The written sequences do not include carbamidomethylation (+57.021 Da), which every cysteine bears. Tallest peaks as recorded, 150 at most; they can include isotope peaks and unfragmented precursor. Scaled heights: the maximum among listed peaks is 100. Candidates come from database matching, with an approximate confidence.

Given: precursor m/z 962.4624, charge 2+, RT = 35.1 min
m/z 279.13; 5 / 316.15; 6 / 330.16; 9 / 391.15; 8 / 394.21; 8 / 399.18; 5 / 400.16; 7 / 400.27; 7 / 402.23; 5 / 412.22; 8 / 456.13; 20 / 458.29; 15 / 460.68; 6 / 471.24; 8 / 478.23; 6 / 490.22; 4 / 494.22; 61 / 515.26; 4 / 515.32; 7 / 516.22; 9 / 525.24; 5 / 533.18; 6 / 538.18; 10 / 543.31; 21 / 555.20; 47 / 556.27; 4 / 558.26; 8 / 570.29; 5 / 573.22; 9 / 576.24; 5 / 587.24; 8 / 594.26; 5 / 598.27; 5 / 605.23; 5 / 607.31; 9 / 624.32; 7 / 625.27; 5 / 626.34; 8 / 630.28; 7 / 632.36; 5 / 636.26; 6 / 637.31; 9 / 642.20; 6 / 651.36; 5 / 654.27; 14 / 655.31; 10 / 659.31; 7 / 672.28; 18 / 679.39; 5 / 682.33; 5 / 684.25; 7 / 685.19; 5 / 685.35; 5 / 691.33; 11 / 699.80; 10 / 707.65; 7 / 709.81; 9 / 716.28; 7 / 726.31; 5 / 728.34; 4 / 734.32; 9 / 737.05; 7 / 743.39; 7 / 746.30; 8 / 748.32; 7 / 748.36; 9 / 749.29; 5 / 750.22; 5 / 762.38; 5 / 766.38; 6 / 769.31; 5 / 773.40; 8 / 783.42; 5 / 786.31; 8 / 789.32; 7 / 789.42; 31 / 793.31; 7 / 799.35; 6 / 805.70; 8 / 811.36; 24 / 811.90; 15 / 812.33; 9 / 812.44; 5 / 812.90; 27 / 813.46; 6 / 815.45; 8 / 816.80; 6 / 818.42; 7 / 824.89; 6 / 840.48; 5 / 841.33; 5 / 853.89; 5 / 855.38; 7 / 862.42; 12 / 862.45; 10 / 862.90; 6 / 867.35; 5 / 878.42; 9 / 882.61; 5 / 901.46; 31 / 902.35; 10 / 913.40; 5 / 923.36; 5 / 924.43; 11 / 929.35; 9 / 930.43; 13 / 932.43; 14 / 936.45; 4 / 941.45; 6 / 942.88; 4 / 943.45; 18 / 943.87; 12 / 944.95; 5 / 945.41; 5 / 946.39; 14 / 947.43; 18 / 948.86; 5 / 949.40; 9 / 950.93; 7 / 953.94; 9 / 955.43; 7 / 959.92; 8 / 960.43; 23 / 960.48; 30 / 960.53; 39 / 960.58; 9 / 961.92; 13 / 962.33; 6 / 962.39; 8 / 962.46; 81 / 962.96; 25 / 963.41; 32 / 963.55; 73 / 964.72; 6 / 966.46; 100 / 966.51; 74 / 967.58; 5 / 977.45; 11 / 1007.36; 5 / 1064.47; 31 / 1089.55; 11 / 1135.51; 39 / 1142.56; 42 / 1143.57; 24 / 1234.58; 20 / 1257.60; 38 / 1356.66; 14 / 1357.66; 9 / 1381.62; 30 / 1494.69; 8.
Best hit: VTTQIM(+15.99)VASDDDSSPTLK
Probability: 90%
Modifications: oxidation on M6 | Molecular formula: C79H134N20O33S | Calculated monoisotopic mass: 1922.9143 Da | Precursor error: -2.1 ppm | Explained intensity: 20% | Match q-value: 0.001 | Cleavage: one end was not made by the enzyme | Residues whose order the peaks leave open: V1-Q4, P15-K18
Explained peaks: 962.46 (prec++), 1135.51 (y11), 789.42 (b7), 1064.47 (y10), 1381.62 (y13), 962.96 (prec++ M+1), 960.43 (y9-NH3), 543.31 (b5), 1234.58 (y12), 458.29 (y4), 862.42 (y8), 977.45 (y9), 953.94 (prec-NH3++), 1494.69 (y14), 412.22 (b4-H2O), 515.32 (a5), 632.36 (y6), 853.89 (y16-NH3++)

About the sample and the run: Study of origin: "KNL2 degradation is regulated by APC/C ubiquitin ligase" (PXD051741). Biological source: Arabidopsis thaliana. Experimental condition: extract: IgG bead affinity purification, in-gel tryptic digest. Proteins were subjected to digestion with trypsin. The data come from maXis.